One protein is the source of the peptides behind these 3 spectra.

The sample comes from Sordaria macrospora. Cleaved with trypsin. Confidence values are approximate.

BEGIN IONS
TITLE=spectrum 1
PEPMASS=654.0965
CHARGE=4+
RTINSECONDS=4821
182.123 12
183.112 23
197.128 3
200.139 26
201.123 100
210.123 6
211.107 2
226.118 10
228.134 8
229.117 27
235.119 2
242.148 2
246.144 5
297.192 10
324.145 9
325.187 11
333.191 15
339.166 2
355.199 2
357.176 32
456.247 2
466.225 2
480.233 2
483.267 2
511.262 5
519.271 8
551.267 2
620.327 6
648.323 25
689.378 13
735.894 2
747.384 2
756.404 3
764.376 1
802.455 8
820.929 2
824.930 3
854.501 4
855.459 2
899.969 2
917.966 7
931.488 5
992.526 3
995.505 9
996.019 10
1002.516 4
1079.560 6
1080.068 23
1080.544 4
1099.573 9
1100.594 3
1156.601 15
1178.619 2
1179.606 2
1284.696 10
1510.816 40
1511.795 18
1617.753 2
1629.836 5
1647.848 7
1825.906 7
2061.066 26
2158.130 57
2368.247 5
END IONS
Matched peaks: 197.128 = VP internal, 200.139 = QV-CO internal, 201.123 = a(2), 211.107 = b(2)-H2O, 226.118 = PAG internal, 228.134 = QV internal, 229.117 = b(2), 235.119 = HP internal, 242.148 = IQ internal, 324.145 = WH internal, 325.187 = QVP internal, 333.191 = y(2), 339.166 = b(3)-H2O, 355.199 = PEK internal, 357.176 = b(3), 456.247 = b(4), 480.233 = GVWH internal, 511.262 = PAGVW internal, 519.271 = y(3), 648.323 = PAGVWH internal, 689.378 = y(5), 747.384 = y(13)-NH3²⁺, 802.455 = y(6), 931.488 = y(7), 995.505 = y(17)²⁺, 1079.560 = y(19)²⁺, 1099.573 = y(9), 1156.601 = y(10), 1284.696 = y(11), 1510.816 = y(13), 1629.836 = y(14)-H2O, 1647.848 = y(14), 2061.066 = y(18), 2158.130 = y(19), 2368.247 = y(21)-NH3
Sequences that fit:
#1 DIQVPAGVWHPEKGPAEIGLWWK (confident)

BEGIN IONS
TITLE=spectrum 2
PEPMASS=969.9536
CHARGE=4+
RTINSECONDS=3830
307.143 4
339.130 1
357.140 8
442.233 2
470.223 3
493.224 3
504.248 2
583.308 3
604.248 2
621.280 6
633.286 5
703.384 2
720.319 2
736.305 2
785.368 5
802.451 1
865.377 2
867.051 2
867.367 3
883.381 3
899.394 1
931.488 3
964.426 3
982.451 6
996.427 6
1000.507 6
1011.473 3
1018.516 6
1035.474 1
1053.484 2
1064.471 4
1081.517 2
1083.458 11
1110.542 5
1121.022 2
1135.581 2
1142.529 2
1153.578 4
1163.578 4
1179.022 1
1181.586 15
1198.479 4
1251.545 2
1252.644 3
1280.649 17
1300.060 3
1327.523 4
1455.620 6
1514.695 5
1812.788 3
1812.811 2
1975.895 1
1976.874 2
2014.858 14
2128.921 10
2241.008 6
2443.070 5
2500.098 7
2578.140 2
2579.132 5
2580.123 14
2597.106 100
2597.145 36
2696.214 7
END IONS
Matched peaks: 307.143 = y(2), 357.140 = PGSD internal, 470.223 = PGSDI internal, 493.224 = y(3), 504.248 = PGSYV internal, 583.308 = PGSDIL internal, 604.248 = y(4)-NH3, 621.280 = y(4), 633.286 = PGSYVE internal, 703.384 = b(7), 736.305 = y(5), 802.451 = b(8), 931.488 = b(9), 996.427 = y(7), 1000.507 = b(10)-H2O, 1018.516 = b(10), 1064.471 = y(18)²⁺, 1081.517 = b(21)-NH3²⁺, 1083.458 = y(8), 1121.022 = y(19)²⁺, 1163.578 = b(11)-H2O, 1181.586 = b(11), 1198.479 = y(9), 1280.649 = b(12), 1327.523 = y(10), 1455.620 = y(11), 1812.788 = y(15), 2014.858 = y(17), 2241.008 = y(19), 2443.070 = y(21), 2500.098 = y(22), 2579.132 = y(23)-H2O, 2580.123 = y(23)-NH3, 2597.145 = y(23), 2696.214 = y(24)
Sequences that fit:
#1 VAKPGSYVESYVPGSDILSDNGSVKEDSPYDQWC[Carbamidomethyl]K (confident)

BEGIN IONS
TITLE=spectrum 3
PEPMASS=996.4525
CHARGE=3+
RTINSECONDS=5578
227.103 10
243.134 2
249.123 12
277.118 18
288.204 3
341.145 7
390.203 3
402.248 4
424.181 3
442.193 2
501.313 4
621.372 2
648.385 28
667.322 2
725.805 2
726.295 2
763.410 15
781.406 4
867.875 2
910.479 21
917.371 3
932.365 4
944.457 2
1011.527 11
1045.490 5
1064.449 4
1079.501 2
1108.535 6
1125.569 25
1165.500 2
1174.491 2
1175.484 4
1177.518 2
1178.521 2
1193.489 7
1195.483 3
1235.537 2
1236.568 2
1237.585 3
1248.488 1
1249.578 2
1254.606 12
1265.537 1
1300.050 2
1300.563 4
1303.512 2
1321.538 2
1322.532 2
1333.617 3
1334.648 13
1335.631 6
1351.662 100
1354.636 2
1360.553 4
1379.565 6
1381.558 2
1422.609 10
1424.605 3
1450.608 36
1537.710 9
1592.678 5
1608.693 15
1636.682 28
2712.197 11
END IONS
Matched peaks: 227.103 = PE internal, 243.134 = EL internal, 249.123 = a(2), 277.118 = b(2), 288.204 = y(2), 341.145 = PEN internal, 390.203 = b(3), 402.248 = y(3), 442.193 = PENT internal, 501.313 = y(4), 648.385 = y(5), 667.322 = y(11)-H2O²⁺, 725.805 = b(11)²⁺, 763.410 = y(6), 910.479 = y(7), 1011.527 = y(8), 1064.449 = b(8), 1108.535 = y(9)-NH3, 1125.569 = y(9), 1165.500 = a(9), 1175.484 = b(9)-H2O, 1193.489 = b(9), 1237.585 = y(10)-NH3, 1254.606 = y(10), 1334.648 = y(11)-NH3, 1351.662 = y(11), 1379.565 = b(10), 1422.609 = a(11), 1450.608 = b(11), 1608.693 = a(12), 1636.682 = b(12)
Sequences that fit:
#1 FELEDC[Carbamidomethyl]NREWAWPENTFDFVNLR (confident)

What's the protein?
Methyltransferase (SMACR_03857, A0A8S9A429).

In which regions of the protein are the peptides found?
FELEDCNREWAWPENTFDFVNLR (179-201), VAKPGSYVESYVPGSDILSDNGSVKEDSPYDQWCK (220-254), DIQVPAGVWHPEKGPAEIGLWWK (291-313).

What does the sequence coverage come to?
Coverage: 81 of 370 residues, 22%.